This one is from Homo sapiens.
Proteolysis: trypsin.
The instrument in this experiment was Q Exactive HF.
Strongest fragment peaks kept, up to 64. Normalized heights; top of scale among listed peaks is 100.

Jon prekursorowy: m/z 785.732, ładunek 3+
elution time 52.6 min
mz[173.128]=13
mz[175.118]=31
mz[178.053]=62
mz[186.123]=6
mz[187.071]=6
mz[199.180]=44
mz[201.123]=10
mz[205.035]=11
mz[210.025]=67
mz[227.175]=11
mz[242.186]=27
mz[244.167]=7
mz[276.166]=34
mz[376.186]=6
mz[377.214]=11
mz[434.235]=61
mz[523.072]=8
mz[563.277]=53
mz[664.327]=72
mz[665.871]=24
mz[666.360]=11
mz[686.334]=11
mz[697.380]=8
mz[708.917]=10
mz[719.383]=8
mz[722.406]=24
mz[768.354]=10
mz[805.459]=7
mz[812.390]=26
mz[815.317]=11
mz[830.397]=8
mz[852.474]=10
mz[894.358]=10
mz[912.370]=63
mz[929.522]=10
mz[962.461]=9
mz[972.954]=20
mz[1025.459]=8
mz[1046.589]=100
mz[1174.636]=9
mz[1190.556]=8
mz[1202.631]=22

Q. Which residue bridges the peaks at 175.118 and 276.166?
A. gap=101.048; residue=threonine (T); residue mass=101.048

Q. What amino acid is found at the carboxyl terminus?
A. The residue is arginine (R).

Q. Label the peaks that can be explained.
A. 175.12 [y1 +R], 276.17 [y2 +T], 377.21 [y3 +T], 434.24 [y4 +G], 563.28 [y5 +E], 664.33 [y6 +T], 815.32 [y7 +C[Trioxidation]], 912.37 [y8 +P], 1025.46 [y9 +L], 242.19 [b2 +LK], 665.87 [b11²⁺], 722.41 [b12²⁺ +L], 894.36 [y8-H2O], 187.07 [internal EG]

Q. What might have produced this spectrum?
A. LKYGQTIRPIC[Carbamidomethyl]LPC[Trioxidation]TEGTTR
Probability: 90%
Other possibilities: none in contention

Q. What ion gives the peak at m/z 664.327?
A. Ion y6 is the peak at m/z 664.327: the last 6 residues (TEGTTR), charge 1+.

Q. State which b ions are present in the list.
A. b2, b11 and b12.

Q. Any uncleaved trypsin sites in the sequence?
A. Missed cleavages: 1; C-terminal to K2.